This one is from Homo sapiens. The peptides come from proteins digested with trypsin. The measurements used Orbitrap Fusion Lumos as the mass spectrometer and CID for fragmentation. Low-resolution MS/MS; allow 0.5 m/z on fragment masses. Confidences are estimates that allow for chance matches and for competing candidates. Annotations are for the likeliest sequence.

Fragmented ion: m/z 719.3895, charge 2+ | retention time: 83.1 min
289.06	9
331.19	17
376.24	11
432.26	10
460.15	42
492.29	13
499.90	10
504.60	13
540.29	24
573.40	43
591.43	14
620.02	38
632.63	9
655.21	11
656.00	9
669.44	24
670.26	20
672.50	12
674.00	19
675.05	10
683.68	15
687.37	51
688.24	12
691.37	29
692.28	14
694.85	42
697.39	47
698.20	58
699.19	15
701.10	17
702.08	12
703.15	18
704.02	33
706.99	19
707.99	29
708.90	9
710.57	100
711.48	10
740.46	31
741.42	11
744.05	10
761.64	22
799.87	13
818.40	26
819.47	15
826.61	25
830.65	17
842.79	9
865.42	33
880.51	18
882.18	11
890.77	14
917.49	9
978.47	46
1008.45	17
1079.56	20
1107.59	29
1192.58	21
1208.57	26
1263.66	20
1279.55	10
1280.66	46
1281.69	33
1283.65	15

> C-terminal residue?
R (arginine).

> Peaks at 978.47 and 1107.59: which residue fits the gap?
Gap of 129.12 observed, consistent with residue mass 129.04 for glutamate (E).

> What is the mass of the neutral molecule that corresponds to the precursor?
1436.764 Da, which is the difference m/z − 1.00728 multiplied by 2.

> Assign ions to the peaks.
  331.19 b1
  432.26 a2
  460.15 b2
  573.40 b3
  710.57 precursor-H2O^2
  865.42 y7
  880.51 b5
  978.47 y8
  1008.45 b6
  1079.56 b7
  1107.59 y9
  1192.58 b8
  1263.66 b9

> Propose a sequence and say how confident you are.
* [TMT6plex]-TELFC[Carbamidomethyl]QALAR, 0.99

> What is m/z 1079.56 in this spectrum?
m/z 1079.56 is labelled b7, which refers to the first 7 residues (TELFCQA), charge 1+.